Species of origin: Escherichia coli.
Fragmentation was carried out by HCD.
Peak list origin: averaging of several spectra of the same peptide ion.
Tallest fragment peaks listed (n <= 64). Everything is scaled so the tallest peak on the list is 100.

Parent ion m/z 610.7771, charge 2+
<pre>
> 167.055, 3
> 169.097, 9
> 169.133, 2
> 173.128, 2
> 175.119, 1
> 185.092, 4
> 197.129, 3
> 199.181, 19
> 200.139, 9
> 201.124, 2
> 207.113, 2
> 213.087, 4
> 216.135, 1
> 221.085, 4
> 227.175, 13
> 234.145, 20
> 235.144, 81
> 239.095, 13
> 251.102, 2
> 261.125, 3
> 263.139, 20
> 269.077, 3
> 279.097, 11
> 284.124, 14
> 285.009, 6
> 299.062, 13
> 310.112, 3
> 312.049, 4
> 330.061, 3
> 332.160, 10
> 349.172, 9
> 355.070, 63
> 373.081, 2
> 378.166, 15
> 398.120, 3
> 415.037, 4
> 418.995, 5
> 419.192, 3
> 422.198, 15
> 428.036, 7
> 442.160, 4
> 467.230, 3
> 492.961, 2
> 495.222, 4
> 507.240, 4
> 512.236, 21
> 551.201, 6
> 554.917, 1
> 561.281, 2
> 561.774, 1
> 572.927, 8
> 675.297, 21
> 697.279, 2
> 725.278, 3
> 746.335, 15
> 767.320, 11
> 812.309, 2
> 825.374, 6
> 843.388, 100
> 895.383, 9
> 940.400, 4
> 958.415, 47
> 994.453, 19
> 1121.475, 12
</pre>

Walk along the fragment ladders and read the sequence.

From precursor m/z 610.7771 and charge 2+, the neutral mass comes to 1219.540 Da.

y ladder (C-terminus first), start = water + proton (19.018):
y2 234.145: +215.127 = a gap that could be K + S
y3 349.172: +115.027 = D
y4 512.236: +163.064 = Y
y5 675.297: +163.061 = Y
y6 746.335: +71.038 = A
y7 843.388: +97.053 = P
y8 958.415: +115.027 = D
y9 1121.475: +163.060 = Y
Step from the last y ion to MH+: 99.07 = V

b ladder (N-terminus first), start = proton (1.007):
b2 263.139: +262.132 = a gap that could be V + Y
b3 378.166: +115.027 = D

These singly charged ions give only part of the sequence: VYDPAYYD<215.127>.

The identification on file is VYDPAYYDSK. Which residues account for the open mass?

SK weighs 215.127, for the gap of 215.127.
The peptide's calculated mass is 1219.540 Da.

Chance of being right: 99%
Interpreted peaks: 843.388 [y7], 235.144 [a2], 958.415 [y8], 512.236 [y4], 675.297 [y5], 263.139 [b2], 234.145 [y2], 378.166 [b3], 422.198 [y7 2+], 746.335 [y6], 284.124 [int. DPA], 1121.475 [y9], 279.097 [int. YD], 332.160 [int. PAY], 169.097 [int. PA], 349.172 [y3], 825.374 [y7-H2O], 940.400 [y8-H2O], 213.087 [int. DP], 185.092 [int. DP-CO], 495.222 [int. PAYY], 442.160 [int. YYD], 697.279 [int. PAYYDS], 251.102 [int. YD-CO], 216.135 [y2-H2O]